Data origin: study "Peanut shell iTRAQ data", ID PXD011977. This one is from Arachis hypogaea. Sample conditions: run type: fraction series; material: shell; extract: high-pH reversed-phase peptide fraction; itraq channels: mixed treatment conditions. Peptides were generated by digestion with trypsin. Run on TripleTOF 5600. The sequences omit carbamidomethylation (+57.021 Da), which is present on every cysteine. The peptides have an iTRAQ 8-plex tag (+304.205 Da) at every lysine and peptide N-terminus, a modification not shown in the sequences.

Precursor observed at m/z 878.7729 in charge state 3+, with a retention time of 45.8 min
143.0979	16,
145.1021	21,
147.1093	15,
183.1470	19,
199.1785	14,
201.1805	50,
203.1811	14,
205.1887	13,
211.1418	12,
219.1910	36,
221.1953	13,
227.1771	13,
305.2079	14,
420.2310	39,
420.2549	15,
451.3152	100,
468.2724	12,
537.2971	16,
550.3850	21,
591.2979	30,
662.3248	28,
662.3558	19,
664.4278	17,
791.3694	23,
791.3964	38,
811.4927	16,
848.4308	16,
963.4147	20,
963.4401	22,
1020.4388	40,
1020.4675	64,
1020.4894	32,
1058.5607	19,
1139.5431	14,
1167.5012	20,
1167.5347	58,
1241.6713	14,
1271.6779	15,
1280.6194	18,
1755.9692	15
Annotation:
mz,ion
451.32,y1
550.39,y2
664.43,y3
811.49,y4
1241.67,y8
591.30,b3
791.40,b5
963.44,b7
1020.47,b8
1167.53,b9
1280.62,b10
227.18,int. LL
Candidate: DGNAEGN[Deamidated]GFLLLDSDFNVK (0.98)
Mass error: -17.7 ppm
Explained intensity: 41%
Bonds covered: 11 of 18
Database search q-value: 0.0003
Protein: Methanethiol oxidase (Ahy_B04g069106, A0A444ZBQ0)
Residues: 162-180
Organism: Arachis hypogaea
Measured neutral mass: 2633.297 Da
Residues the ladder does not order: D1-N3, A4-E5, G6-N7, L12-D15